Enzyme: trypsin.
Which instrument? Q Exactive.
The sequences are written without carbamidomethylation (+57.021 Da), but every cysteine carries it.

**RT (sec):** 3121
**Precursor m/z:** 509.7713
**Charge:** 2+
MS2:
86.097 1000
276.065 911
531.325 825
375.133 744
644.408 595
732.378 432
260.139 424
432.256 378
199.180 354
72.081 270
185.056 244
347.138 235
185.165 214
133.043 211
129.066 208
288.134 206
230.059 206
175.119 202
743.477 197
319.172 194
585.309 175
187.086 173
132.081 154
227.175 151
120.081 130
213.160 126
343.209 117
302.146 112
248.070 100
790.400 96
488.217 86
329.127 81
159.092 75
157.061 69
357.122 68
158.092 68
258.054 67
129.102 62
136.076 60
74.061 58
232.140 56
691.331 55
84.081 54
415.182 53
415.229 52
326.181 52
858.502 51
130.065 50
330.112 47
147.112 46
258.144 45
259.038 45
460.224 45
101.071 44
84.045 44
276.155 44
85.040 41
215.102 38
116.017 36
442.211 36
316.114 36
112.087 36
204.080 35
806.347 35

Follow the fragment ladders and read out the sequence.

Given a precursor m/z of 509.7713 and a charge of 2+, the neutral mass equals 1017.528 Da.

y series, reading in from the C-terminus, initial value water plus a proton (19.018):
y1 175.119: +156.101 = R
y2 232.140: +57.021 = G
y3 319.172: +87.032 = S
y4 432.256: +113.084 = L/I
y5 531.325: +99.069 = V
y6 644.408: +113.083 = L/I
y7 743.477: +99.069 = V
y8 858.502: +115.025 = D
From the last y ion up to MH+: 160.03 = C(+57.02)

b-ion series, N-terminus onward, starting at 1.007 (a proton):
b2 276.065: +275.058 = a gap that fits C(+57.02) + D (order open)
b3 375.133: +99.068 = V
b4 488.217: +113.084 = L/I

The match is the peptide CDVIVISGR. Its calculated mass is 1017.528 Da. The steps do not tell L from I, so the letters chosen there are not shown by the ladders.

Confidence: 99%
Peak labels:
- 86.10: immonium L/I
- 276.07: b2
- 531.33: y5
- 375.13: b3
- 644.41: y6
- 432.26: y4
- 72.08: immonium V
- 347.14: a3
- 185.17: int. VI-CO
- 133.04: a1
- 175.12: y1
- 743.48: y7
- 319.17: y3
- 213.16: int. VI
- 302.15: y3-NH3
- 248.07: a2
- 488.22: b4
- 357.12: b3-H2O
- 158.09: y1-NH3
- 258.05: b2-H2O
- 232.14: y2
- 415.23: y4-NH3
- 858.50: y8
- 258.14: int. ISG
- 460.22: a4
- 215.10: int. DV
- 112.09: immonium R-NH3